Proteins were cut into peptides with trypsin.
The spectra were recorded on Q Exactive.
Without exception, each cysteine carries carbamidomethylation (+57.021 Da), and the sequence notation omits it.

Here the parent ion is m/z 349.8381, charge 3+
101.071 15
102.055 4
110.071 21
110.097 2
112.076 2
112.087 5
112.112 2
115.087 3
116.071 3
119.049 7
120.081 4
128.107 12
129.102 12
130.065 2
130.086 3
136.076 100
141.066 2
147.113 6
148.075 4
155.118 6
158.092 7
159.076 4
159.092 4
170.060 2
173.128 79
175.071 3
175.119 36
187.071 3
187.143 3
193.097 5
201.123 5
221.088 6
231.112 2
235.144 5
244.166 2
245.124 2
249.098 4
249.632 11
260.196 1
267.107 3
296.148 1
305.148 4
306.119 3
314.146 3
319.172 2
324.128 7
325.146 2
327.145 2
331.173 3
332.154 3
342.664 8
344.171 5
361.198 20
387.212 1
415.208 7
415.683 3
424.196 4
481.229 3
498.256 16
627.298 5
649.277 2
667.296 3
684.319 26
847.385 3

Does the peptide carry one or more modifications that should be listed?
The answer is no.

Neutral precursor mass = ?
1046.492 Da = 3 × (m/z − 1.00728).

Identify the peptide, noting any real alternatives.
#1 TVYGEHWR (prob. 99%)

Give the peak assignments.
imm. Y: 136.08
a2: 173.13
y1: 175.12
y5: 684.32
imm. H: 110.07
y2: 361.20
y3: 498.26
y3^2: 249.63
y5^2: 342.66
y1-NH3: 158.09
GEH internal: 324.13
y4: 627.30
imm. R-NH3: 112.09
y2-NH3: 344.17
b2: 201.12
EH-H2O internal: 249.10
imm. E: 102.06
y4-H2O^2: 305.15
y6^2: 424.20
imm. W: 159.09
GE-CO internal: 159.08
GEH-H2O internal: 306.12
y3-NH3: 481.23
y5-NH3: 667.30
y6-NH3^2: 415.68
GE internal: 187.07
y6: 847.39
EH internal: 267.11

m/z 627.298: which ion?
m/z 627.298 corresponds to y4, i.e. the last 4 residues (EHWR), charge 1+.

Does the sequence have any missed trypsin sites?
There are none.

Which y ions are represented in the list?
y1, y2, y3, y4, y5 and y6.